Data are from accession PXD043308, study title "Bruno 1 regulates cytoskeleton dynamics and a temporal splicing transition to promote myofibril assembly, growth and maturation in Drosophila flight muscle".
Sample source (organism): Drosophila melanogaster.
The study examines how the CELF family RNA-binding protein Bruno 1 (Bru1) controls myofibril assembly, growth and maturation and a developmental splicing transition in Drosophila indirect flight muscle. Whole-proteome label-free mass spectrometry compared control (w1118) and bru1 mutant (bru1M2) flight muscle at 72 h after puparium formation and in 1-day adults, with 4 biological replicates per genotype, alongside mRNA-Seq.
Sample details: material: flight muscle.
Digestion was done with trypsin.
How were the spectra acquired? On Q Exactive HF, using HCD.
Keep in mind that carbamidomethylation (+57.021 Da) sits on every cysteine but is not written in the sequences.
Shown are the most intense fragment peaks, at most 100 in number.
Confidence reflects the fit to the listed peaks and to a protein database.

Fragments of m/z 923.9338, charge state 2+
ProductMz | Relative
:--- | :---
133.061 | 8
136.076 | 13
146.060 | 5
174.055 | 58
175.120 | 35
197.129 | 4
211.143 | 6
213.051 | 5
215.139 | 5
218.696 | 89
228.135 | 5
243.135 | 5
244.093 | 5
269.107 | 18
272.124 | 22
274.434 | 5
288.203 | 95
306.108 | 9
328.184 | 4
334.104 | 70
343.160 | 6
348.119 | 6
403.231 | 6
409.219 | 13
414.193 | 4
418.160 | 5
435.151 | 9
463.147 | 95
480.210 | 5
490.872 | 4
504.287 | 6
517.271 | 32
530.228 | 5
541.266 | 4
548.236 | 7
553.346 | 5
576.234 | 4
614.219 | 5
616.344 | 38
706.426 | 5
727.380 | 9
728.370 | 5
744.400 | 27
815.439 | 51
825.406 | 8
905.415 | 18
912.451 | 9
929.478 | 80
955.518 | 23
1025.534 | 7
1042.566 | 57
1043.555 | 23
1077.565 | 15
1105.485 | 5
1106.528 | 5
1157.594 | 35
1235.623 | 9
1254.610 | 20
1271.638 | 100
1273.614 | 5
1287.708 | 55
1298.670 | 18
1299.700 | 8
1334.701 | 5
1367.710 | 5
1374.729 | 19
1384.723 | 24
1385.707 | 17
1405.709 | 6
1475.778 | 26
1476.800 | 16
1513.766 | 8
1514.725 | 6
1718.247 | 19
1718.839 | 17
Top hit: DW(+31.99)EINDLNAQVNDLR - high, 90%
Modified residues: dioxidation on W2; Elemental formula: C77H119N23O30; Calculated mass: 1845.8493 Da; Precursor mass error: +2.0 ppm; Explained intensity: 57%; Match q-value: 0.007; Precursor neutral mass: 1845.853 Da; Stretches of unproven order: D1-W2
Fragment ions: 175.120 y1, 215.139 EI-CO internal, 228.135 IN internal, 243.135 EI internal, 288.203 y2, 306.108 a2, 334.104 b2, 343.160 IND internal, 348.119 W(+31.99)E internal, 403.231 y3, 435.151 a3, 463.147 b3, 517.271 y4, 548.236 a4, 576.234 b4, 616.344 y5, 727.380 y6-NH3, 744.400 y6, 815.439 y7, 912.451 y8-NH3, 929.478 y8, 1025.534 y9-NH3, 1042.566 y9, 1157.594 y10, 1254.610 y11-NH3, 1271.638 y11, 1384.723 y12, 1513.766 y13